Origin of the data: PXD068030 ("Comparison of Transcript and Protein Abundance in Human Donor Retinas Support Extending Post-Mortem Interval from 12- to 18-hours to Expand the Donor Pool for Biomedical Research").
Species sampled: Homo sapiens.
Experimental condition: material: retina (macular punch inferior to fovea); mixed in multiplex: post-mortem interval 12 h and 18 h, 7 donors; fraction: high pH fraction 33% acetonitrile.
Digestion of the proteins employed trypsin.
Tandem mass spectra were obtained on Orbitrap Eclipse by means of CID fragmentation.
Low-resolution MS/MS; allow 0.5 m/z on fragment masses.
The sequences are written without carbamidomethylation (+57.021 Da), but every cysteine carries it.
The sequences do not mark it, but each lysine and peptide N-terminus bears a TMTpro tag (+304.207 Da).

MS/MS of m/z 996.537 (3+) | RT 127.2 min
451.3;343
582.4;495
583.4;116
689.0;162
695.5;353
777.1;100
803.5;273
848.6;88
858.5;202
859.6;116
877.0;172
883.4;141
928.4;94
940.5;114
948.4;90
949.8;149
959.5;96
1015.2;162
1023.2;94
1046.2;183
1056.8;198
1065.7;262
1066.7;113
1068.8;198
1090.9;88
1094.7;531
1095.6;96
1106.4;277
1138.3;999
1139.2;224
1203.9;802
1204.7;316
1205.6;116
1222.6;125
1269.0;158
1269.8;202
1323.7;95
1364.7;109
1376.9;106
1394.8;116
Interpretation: SMVILTSSVTAGTAEEFTYIMK
Match probability: 0.99
Other candidates: none
Modifications: only the fixed ones
Chemical formula: C121[13C]14H221N25[15N]4O41S2
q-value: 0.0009
Protein: Retinol-binding protein 3 (RBP3, P10745)
Organism: Homo sapiens
Stretches of unproven order: S1-L5, T6-V9, G12-T13, E16-F17
Fragment ions: y1 (451.3), y2 (582.4), y2 iso1 (583.4), b11-H2O²⁺ (689.0), y3 (695.5), b13²⁺ (777.1), b14-H2O²⁺ (803.5), b5 (848.6), y4 (858.5), y4 iso1 (859.6), b15²⁺ (877.0), y13²⁺ (883.4), y5 (959.5), b17²⁺ (1015.2), b18²⁺ (1065.7), b19-H2O²⁺ (1138.3), b20²⁺ (1203.9), b9 (1222.6), b21²⁺ (1269.0), b10 (1323.7), y8 (1364.7), b11 (1394.8)